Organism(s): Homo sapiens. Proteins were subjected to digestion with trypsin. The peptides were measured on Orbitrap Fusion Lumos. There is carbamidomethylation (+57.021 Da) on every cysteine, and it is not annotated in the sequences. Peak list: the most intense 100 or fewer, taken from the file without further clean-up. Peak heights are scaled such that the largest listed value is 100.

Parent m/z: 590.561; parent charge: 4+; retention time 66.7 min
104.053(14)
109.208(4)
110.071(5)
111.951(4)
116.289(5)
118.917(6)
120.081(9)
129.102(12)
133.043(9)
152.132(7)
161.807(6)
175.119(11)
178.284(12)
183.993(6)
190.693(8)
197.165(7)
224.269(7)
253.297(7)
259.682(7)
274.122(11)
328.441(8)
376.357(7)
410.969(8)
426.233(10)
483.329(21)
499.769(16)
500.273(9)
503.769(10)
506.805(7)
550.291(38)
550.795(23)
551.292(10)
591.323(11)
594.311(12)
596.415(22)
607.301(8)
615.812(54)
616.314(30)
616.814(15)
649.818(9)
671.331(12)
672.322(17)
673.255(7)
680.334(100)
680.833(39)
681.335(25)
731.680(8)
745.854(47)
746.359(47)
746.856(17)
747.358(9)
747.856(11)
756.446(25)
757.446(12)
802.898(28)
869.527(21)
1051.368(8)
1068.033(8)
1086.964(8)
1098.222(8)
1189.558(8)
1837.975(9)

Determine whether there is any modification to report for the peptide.
No, there is none to report.

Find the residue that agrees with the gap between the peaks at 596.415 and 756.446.
The gap comes to 160.031. The residue that fits is cysteine (C) with carbamidomethylation, residue mass 160.031.

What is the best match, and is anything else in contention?
KIQLLCLMEMTFTRPANHR - secure, 99%

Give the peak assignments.
104.053 → immonium M
110.071 → immonium H
120.081 → immonium F
133.043 → immonium C(cam)
175.119 → y1
274.122 → int. LC
426.233 → y7^2
483.329 → b4
499.769 → y8^2
500.273 → y8^2 isotope
550.291 → y9^2
550.795 → y9^2 isotope
551.292 → y9^2 2nd isotope
594.311 → y5
596.415 → b5
607.301 → y10-NH3^2
615.812 → y10^2
616.314 → y10^2 isotope
616.814 → y10^2 2nd isotope
671.331 → y11-H2O^2
680.334 → y11^2
680.833 → y11^2 isotope
681.335 → y11^2 2nd isotope
745.854 → y12^2
746.359 → y12^2 isotope
746.856 → y12^2 2nd isotope
747.358 → y12^2 3rd isotope
756.446 → b6
757.446 → b6 isotope
869.527 → b7

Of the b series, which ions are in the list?
b4, b5, b6 and b7.